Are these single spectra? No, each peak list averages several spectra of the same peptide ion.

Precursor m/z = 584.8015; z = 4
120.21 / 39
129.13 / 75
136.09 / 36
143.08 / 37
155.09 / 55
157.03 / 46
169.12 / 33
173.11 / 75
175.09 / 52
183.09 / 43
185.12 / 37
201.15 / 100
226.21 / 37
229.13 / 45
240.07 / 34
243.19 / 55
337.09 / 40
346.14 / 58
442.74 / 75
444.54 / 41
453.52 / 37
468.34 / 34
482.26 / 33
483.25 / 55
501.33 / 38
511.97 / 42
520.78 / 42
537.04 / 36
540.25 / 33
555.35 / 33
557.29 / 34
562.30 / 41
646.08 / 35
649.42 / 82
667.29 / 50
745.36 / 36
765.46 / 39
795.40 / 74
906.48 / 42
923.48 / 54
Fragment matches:
m/z 175.09: y1 +R
m/z 346.14: y3 +GN
m/z 483.25: y4 +H
m/z 667.29: y6 +AL
m/z 795.40: y7 +Q
m/z 923.48: y8 +Q
m/z 562.30: y10++ +TV
m/z 201.15: b2 +EA
m/z 183.09: b2-H2O
m/z 540.25: b5-H2O
m/z 173.11: a2
Possible sequences:
1) EADLEN(+0.98)KLEGLTVQQALHGNR | 98%
Modified residues: deamidation on N6
Formula: C98H162N30O36

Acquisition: The biological source of the sample is Zea mays. MS2 fragmentation method: HCD. Fragment m/z values are accurate only to about 0.5.